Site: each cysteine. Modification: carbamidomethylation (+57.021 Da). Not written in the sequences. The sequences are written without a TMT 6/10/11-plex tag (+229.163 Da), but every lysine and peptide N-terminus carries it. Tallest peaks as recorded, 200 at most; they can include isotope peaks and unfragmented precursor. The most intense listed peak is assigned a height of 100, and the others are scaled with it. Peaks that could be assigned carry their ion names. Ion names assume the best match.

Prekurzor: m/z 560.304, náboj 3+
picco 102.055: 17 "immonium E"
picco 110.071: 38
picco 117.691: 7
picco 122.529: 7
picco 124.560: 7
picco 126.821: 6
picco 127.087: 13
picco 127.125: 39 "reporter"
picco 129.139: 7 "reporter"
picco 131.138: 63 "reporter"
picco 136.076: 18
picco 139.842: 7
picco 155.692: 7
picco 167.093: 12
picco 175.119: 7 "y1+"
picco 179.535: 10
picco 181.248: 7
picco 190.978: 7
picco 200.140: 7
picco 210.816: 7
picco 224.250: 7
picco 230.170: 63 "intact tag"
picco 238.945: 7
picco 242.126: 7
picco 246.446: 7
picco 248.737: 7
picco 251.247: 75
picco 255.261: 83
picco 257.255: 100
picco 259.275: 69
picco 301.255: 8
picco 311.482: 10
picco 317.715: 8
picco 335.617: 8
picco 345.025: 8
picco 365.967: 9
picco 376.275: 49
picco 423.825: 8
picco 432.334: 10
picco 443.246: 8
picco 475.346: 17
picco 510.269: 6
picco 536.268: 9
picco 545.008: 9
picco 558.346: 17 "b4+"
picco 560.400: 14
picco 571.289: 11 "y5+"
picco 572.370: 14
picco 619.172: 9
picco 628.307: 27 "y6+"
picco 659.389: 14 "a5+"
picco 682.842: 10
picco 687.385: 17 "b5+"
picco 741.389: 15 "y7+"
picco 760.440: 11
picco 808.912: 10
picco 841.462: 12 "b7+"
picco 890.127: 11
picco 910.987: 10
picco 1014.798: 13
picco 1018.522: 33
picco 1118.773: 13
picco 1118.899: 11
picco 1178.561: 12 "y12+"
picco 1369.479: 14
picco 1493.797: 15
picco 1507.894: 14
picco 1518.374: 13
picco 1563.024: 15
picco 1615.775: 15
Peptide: GTLGEPGPLGPP[Oxidation]GER
ID confidence: 35%
Close rivals: anything else (confidence 65%)
Neutral mass: 1677.890 Da

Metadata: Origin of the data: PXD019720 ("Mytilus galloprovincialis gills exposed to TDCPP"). Derived from Mytilus galloprovincialis. Sample details: run type: fraction series; material: gills; mixed conditions: control, solvent control (acetone) and TDCPP 10 µg/L at 7 and 28 days; extract: high pH reversed-phase peptide fraction; fraction: fraction 3. Peptides were generated by digestion with trypsin. The experiment used LTQ Orbitrap Elite as its mass spectrometer.